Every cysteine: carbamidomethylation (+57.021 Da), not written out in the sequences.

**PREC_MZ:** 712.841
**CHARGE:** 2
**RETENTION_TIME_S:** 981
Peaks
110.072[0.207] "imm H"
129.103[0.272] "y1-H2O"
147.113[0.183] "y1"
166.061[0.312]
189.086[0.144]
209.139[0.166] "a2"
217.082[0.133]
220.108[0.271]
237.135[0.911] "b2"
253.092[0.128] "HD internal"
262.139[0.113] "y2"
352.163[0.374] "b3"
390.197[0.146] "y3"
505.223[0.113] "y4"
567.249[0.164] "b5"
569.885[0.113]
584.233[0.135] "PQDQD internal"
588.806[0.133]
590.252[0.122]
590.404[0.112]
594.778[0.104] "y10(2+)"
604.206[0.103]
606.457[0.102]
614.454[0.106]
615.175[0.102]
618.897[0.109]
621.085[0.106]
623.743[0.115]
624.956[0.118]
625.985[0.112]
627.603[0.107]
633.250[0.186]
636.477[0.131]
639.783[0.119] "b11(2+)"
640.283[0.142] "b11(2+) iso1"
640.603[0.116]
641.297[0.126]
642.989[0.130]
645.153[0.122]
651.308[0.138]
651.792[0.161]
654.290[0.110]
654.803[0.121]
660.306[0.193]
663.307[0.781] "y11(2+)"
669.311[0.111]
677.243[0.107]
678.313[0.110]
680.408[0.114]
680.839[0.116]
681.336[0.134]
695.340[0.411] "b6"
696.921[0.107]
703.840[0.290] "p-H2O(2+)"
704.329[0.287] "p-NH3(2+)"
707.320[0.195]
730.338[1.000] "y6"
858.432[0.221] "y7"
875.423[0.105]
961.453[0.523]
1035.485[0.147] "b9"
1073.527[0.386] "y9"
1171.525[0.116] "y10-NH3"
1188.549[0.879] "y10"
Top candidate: VHDSQKPQDQDK
Conf.: 99%
Intensity explained: 58% | Bond coverage: 9 of 11 | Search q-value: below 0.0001 | Protein: Cap-specific mRNA (nucleoside-2'-O-)-methyltransferase 1 (CMTR1, Q8N1G2) | Species: Homo sapiens | Observed mass: 1423.667 Da

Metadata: The sample is from Homo sapiens. Experimental condition: material: cells; extract: anti-Flag immunoprecipitation. The protease used was trypsin. The instrument was Q Exactive HF, and the fragmentation method was HCD.